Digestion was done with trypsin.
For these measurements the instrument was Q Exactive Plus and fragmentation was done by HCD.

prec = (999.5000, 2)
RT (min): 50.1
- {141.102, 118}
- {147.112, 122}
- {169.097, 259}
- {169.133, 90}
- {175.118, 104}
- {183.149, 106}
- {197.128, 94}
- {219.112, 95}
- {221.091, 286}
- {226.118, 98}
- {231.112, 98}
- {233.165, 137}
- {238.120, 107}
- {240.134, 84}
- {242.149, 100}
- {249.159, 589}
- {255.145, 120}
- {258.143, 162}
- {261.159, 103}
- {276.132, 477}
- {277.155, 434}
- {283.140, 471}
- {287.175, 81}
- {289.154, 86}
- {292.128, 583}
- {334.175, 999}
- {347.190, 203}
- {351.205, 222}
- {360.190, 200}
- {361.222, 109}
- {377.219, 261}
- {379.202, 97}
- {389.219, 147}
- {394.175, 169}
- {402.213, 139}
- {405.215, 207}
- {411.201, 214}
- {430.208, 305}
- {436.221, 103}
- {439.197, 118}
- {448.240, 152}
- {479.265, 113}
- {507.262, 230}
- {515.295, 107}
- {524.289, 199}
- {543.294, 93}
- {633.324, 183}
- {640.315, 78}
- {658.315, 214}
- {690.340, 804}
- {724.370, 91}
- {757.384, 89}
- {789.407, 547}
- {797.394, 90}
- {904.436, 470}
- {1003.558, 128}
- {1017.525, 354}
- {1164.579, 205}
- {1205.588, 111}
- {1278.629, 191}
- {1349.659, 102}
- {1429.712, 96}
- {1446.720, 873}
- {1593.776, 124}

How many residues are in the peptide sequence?
Number of residues: 20.

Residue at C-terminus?
K, that is, lysine.

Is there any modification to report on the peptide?
No.

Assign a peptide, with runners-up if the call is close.
  LYGAFPANFLDVGGGATAEK, 99%

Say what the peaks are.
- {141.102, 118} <PA-CO internal>
- {147.112, 122} <y1>
- {169.097, 259} <PA internal>
- {169.133, 90} <?>
- {175.118, 104} <?>
- {183.149, 106} <?>
- {197.128, 94} <?>
- {219.112, 95} <AF internal>
- {221.091, 286} <YG internal>
- {226.118, 98} <?>
- {231.112, 98} <?>
- {233.165, 137} <FL-CO internal>
- {238.120, 107} <?>
- {240.134, 84} <?>
- {242.149, 100} <?>
- {249.159, 589} <a2>
- {255.145, 120} <?>
- {258.143, 162} <y2-H2O>
- {261.159, 103} <FL internal>
- {276.132, 477} <GAF internal>
- {277.155, 434} <b2>
- {283.140, 471} <PAN internal>
- {287.175, 81} <?>
- {289.154, 86} <?>
- {292.128, 583} <YGA internal>
- {334.175, 999} <b3>
- {347.190, 203} <y3>
- {351.205, 222} <?>
- {360.190, 200} <?>
- {361.222, 109} <?>
- {377.219, 261} <a4>
- {379.202, 97} <?>
- {389.219, 147} <?>
- {394.175, 169} <?>
- {402.213, 139} <?>
- {405.215, 207} <b4>
- {411.201, 214} <?>
- {430.208, 305} <FPAN internal>
- {436.221, 103} <?>
- {439.197, 118} <YGAF internal>
- {448.240, 152} <y4>
- {479.265, 113} <?>
- {507.262, 230} <?>
- {515.295, 107} <?>
- {524.289, 199} <?>
- {543.294, 93} <PANFL internal>
- {633.324, 183} <y7>
- {640.315, 78} <?>
- {658.315, 214} <PANFLD internal>
- {690.340, 804} <y8>
- {724.370, 91} <?>
- {757.384, 89} <?>
- {789.407, 547} <y9>
- {797.394, 90} <y16++>
- {904.436, 470} <y10>
- {1003.558, 128} <?>
- {1017.525, 354} <y11>
- {1164.579, 205} <y12>
- {1205.588, 111} <?>
- {1278.629, 191} <y13>
- {1349.659, 102} <y14>
- {1429.712, 96} <?>
- {1446.720, 873} <y15>
- {1593.776, 124} <y16>